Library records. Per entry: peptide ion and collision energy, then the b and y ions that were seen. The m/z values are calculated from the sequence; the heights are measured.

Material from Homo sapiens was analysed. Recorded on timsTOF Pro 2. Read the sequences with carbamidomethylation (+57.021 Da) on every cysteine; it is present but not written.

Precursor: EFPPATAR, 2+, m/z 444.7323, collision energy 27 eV
[246.16,29] (y2), [277.12,25] (b2), [347.20,42] (y3), [418.24,47] (y4), [515.29,100] (y5), [612.35,69] (y6)

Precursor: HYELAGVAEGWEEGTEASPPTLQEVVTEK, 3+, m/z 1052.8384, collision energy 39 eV
[377.20,44] (y3), [620.84,82] (y11 2+), [664.36,86] (y12 2+), [704.38,15] (y6), [770.38,59] (b7), [841.42,15] (b8), [879.88,30] (b16 2+), [958.92,52] (b18 2+), [1055.97,100] (b20 2+), [1094.03,79] (y20 2+)
[1240.68,44] (y11)

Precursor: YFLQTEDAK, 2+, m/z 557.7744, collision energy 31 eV
[218.15,51] (y2), [311.14,67] (b2), [333.18,15] (y3), [424.22,20] (b3), [462.22,36] (y4), [563.27,76] (y5), [653.33,19] (b5), [691.33,100] (y6), [804.41,64] (y7), [951.48,20] (y8)

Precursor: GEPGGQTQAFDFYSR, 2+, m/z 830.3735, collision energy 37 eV
[425.21,100] (y3), [627.27,89] (b7), [687.31,43] (y5), [755.33,43] (b8), [826.37,49] (b9), [834.38,96] (y6), [905.42,62] (y7), [1033.47,51] (y8)

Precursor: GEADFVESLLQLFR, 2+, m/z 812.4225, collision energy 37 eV
[322.19,94] (y2), [373.14,81] (b4), [435.27,85] (y3), [520.20,44] (b5), [563.33,91] (y4), [619.27,19] (b6), [676.41,87] (y5), [748.31,24] (b7), [789.50,19] (y6), [835.35,100] (b8)
[876.53,83] (y7), [948.43,91] (b9), [1005.57,28] (y8), [1104.64,39] (y9)

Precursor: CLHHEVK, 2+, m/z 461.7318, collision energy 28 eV
[375.22,39] (y3), [411.18,100] (b3), [512.28,63] (y4), [548.24,80] (b4), [649.34,98] (y5), [677.28,76] (b5), [762.43,37] (y6), [776.35,69] (b6)

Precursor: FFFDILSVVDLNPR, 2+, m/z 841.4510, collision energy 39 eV
[295.14,77] (b2), [442.21,61] (b3), [499.30,100] (y4), [557.24,79] (b4), [614.33,93] (y5), [670.32,67] (b5), [713.39,85] (y6), [783.41,87] (b6), [812.46,21] (y7), [899.49,41] (y8)
[1012.58,44] (y9), [1183.60,16] (b10), [1240.69,16] (y11)

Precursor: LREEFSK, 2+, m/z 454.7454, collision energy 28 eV
[234.14,76] (y2), [270.19,41] (b2), [399.24,69] (b3), [528.28,100] (b4), [639.30,57] (y5), [675.35,52] (b5), [762.38,71] (b6)

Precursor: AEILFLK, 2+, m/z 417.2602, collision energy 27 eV
[314.17,22] (b3), [407.27,100] (y3), [520.35,42] (y4), [633.43,40] (y5), [762.48,44] (y6)

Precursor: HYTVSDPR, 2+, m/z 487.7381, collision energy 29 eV
[272.17,100] (y2), [301.13,34] (b2), [402.18,26] (b3), [474.23,9] (y4), [501.25,10] (b4), [573.30,20] (y5), [588.28,16] (b5), [674.35,54] (y6), [703.30,40] (b6), [837.41,17] (y7)

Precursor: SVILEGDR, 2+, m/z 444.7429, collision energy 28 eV
[290.15,17] (y2), [300.19,48] (b3), [347.17,83] (y3), [476.21,72] (y4), [589.29,100] (y5), [702.38,19] (y6)

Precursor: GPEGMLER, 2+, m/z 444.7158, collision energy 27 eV
[304.16,57] (y2), [417.25,100] (y3), [472.19,27] (b5), [548.29,30] (y4), [605.31,93] (y5), [734.35,77] (y6)

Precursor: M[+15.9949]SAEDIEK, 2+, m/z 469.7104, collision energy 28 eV
[235.07,47] (b2), [276.16,76] (y2), [389.24,16] (y3), [504.27,89] (y4), [550.18,81] (b5), [633.31,55] (y5), [704.35,100] (y6), [791.38,81] (y7)

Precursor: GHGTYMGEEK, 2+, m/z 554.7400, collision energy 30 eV
[252.11,12] (b3), [276.16,8] (y2), [353.16,13] (b4), [405.20,3] (y3), [462.22,32] (y4), [516.22,26] (b5), [593.26,18] (y5), [647.26,24] (b6), [704.28,7] (b7), [756.32,19] (y6)
[833.32,17] (b8), [857.37,13] (y7), [914.39,100] (y8), [962.37,8] (b9), [1051.45,3] (y9)